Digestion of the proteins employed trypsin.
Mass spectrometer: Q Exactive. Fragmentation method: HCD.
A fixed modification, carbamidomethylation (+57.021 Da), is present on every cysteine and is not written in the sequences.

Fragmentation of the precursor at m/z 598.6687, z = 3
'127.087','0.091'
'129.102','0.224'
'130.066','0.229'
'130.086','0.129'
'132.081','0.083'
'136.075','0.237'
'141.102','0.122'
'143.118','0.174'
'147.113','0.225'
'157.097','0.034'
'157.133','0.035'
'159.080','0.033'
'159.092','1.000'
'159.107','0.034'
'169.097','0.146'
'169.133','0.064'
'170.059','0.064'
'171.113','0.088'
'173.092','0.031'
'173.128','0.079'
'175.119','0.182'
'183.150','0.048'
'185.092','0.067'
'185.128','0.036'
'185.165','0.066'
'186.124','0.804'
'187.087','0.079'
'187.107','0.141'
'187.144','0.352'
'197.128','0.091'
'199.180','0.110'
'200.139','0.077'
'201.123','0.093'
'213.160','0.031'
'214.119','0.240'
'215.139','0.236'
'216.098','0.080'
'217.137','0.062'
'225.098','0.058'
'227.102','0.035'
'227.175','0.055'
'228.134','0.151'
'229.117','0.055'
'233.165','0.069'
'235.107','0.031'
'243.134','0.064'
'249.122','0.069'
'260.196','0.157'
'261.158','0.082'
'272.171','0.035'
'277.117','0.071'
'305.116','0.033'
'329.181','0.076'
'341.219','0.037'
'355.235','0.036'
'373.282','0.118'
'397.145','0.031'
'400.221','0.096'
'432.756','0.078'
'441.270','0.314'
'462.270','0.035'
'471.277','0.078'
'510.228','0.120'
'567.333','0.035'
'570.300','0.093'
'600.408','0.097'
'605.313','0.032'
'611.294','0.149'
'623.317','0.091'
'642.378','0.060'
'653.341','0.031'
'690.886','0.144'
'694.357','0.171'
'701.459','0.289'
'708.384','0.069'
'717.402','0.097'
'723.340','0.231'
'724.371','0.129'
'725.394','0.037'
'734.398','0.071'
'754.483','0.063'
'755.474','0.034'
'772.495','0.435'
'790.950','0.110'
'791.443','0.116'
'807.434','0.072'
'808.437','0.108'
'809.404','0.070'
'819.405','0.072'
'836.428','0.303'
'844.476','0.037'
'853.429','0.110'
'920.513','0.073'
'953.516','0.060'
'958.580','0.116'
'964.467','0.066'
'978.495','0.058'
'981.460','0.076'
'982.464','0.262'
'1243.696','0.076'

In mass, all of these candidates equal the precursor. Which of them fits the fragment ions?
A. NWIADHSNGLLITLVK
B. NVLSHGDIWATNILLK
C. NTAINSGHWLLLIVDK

B
Per candidate, the matched b and y ions number 3 for A, 15 for B and 5 for C.

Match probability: 99%
Identified fragments: y1-H2O at 129.10, y1-NH3 at 130.09, y1 at 147.11, imm. W at 159.09, int. AT at 173.09, int. LS-CO at 173.13, int. VL-CO at 185.17, a2 at 186.12, y3++ at 187.14, int. IL-CO at 199.18, int. NI-CO at 200.14, int. LS at 201.12, int. VL at 213.16, b2 at 214.12, int. TN at 216.10, int. SH at 225.10, int. IL at 227.18, int. NI at 228.13, int. DI at 229.12, y2 at 260.20, int. TNI at 329.18, int. NIL at 341.22, y3 at 373.28, int. SHGD at 397.15, int. ATNI at 400.22, y8-NH3++ at 471.28, y5 at 600.41, y12++ at 690.89, y6 at 701.46, b7 at 723.34, y13-H2O++ at 725.39, y13++ at 734.40, y7-H2O at 754.48, y7-NH3 at 755.47, y7 at 772.50, y14++ at 790.95, a8 at 808.44, b8-NH3 at 819.41, b8 at 836.43, y8 at 958.58, y11 at 1243.70